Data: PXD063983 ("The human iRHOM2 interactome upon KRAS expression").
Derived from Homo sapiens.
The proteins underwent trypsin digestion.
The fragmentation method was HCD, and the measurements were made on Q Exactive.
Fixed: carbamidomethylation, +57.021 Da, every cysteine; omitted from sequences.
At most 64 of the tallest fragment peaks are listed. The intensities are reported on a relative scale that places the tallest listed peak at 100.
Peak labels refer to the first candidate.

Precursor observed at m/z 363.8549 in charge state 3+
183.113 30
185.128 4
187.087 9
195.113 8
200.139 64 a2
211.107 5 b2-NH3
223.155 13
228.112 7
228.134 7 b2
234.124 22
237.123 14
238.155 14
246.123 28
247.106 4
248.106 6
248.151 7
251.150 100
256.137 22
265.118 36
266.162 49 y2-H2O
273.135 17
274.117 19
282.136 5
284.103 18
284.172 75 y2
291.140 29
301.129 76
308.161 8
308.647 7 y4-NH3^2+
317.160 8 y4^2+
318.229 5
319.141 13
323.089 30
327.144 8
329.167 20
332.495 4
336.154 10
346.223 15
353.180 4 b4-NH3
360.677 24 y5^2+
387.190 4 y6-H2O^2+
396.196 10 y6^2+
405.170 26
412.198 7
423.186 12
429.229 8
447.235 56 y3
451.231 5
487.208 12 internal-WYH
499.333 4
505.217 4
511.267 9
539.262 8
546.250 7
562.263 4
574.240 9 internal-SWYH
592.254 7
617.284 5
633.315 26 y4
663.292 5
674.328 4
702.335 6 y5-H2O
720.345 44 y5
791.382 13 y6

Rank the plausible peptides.
NLAASWYHK [0.99]

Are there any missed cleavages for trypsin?
No missed cleavages.

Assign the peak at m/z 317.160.
Ion: y4^2+. m/z: 317.160. Corresponds to the last 4 residues (WYHK), charge 2+.

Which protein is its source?
Intermembrane lipid transfer protein VPS13C (VPS13C, Q709C8), residues 1330 to 1338.

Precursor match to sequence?
Referenced to the computed m/z of 363.8541, the error is +2.3 ppm.